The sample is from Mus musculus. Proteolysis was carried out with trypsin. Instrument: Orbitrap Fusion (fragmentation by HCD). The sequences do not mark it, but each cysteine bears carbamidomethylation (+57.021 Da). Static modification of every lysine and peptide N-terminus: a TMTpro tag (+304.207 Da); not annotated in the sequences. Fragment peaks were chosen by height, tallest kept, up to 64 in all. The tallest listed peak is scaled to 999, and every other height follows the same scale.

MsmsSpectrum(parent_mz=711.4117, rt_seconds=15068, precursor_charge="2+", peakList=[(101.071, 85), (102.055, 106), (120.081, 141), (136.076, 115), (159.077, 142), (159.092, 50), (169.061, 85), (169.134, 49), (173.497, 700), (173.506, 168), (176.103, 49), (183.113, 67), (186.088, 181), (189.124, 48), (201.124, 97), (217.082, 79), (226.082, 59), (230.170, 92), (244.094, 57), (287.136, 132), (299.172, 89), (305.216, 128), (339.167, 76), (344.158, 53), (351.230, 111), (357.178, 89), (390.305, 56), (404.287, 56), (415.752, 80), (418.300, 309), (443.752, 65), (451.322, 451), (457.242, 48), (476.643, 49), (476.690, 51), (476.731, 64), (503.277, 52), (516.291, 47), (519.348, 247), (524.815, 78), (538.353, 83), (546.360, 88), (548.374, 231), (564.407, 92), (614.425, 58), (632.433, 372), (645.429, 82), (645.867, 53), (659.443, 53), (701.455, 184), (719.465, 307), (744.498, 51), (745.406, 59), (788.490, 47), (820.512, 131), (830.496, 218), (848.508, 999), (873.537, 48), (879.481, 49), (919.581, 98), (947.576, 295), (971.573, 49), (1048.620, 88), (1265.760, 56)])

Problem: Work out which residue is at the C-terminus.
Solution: Leucine or isoleucine, symbol L/I.

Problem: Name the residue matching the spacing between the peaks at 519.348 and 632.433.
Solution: Subtraction gives 113.085, which matches the residue mass of leucine or isoleucine (L/I) (113.084).

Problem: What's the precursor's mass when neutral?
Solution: 1420.809 Da, obtained as 2 × (m/z − 1.00728).

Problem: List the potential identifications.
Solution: LTLSEVTGQGL
Estimated confidence: 99%
Other possibilities: none close

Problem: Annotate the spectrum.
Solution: 101.071: immonium Q; 102.055: immonium E; 189.124: y2+; 287.136: int TGQ; 299.172: y3-H2O+; 305.216: intact tag; 344.158: int TGQG; 357.178: y4-NH3+; 390.305: a1+; 418.300: b1+; 457.242: y5-H2O+; 519.348: b2+; 614.425: b3-H2O+; 632.433: b3+; 701.455: b4-H2O+; 719.465: b4+; 820.512: a5+; 830.496: b5-H2O+; 848.508: b5+; 919.581: a6+; 947.576: b6+; 1048.620: b7+

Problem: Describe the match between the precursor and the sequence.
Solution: Calculated m/z 711.4122 implies an error of -0.7 ppm.